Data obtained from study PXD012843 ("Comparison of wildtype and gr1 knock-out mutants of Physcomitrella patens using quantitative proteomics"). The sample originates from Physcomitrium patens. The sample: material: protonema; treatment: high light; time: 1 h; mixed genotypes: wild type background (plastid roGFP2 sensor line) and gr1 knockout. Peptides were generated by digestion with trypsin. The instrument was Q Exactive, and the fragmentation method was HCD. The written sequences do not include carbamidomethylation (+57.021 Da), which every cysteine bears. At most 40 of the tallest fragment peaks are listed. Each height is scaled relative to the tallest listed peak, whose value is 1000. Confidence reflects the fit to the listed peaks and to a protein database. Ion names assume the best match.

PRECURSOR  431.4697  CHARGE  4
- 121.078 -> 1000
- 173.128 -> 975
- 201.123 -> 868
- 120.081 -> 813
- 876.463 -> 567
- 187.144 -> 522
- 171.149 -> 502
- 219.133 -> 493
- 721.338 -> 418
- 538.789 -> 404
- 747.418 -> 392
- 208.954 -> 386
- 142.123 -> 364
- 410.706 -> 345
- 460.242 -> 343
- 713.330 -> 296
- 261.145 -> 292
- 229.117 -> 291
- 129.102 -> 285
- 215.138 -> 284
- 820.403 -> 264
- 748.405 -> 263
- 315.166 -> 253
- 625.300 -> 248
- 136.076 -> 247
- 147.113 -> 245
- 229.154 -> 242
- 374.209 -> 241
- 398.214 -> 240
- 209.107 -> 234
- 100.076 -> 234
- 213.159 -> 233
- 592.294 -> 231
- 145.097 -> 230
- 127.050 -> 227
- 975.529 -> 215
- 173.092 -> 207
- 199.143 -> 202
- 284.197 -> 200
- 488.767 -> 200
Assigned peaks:
147.113  y1 +K
398.214  y4 +HGG
592.294  y6 +GH
721.338  y7 +E
820.403  y8 +V
410.706  y8++
460.242  y9++ +V
173.092  b2 +AT
315.166  b4 +AA
129.102  y1-H2O
145.097  a2
120.081  immonium F
Best hit: ATAAFNDIVVEGHHGGK
Posterior probability: 99%
Calculated mass: 1721.8485 Da | Intensity explained: 27% | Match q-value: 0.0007 | Protein's organism: Physcomitrium patens | Observed mass: 1721.850 Da